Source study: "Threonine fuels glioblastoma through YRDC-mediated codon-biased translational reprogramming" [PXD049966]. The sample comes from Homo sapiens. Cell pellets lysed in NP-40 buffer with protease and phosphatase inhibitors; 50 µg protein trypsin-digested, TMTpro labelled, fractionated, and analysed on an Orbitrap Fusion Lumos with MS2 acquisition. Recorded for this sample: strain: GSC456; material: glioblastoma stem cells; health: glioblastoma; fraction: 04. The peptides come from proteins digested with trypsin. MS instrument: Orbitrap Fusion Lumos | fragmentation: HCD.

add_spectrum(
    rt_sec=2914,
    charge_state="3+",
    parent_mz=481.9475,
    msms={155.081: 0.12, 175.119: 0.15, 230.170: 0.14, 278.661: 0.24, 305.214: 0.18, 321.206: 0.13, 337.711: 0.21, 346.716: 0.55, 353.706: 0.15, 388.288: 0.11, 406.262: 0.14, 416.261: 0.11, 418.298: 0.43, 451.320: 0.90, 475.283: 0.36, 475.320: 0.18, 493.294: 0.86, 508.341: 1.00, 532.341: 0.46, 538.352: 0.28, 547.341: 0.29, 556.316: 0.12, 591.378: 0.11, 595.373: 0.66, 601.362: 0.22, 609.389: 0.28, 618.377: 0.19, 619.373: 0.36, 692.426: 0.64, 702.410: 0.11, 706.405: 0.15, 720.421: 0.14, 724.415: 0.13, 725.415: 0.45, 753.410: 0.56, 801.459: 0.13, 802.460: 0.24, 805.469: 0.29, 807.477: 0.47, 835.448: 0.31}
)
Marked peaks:
451.320  y1 +K(tmtpro)
508.341  y2 +G
609.389  y3 +T
724.415  y4 +D
418.298  b1 +(tmtpro)-I
475.320  b2 +G
532.341  b3 +G
619.373  b4 +S
720.421  b5 +T
835.448  b6 +D
591.378  y3-18
706.405  y4-18
353.706  y4-18^2+
601.362  b4-18
702.410  b5-18
692.426  a5
305.214  cleaved tag
Peptide candidates:
1) (tmtpro)-IGGSTDTGK(tmtpro) (near certain, 99%)
PTMs: a TMTpro tag on the N-terminus and a TMTpro tag on K9; Calculated monoisotopic mass: 1442.8226 Da; Error: -1.3 ppm; Cleavages seen: 8 of 8; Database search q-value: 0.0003; Protein: Dolichyl-diphosphooligosaccharide--protein glycosyltransferase subunit STT3A (STT3A, P46977); Position in protein: 602-610; Species: Homo sapiens; Neutral mass: 1442.821 Da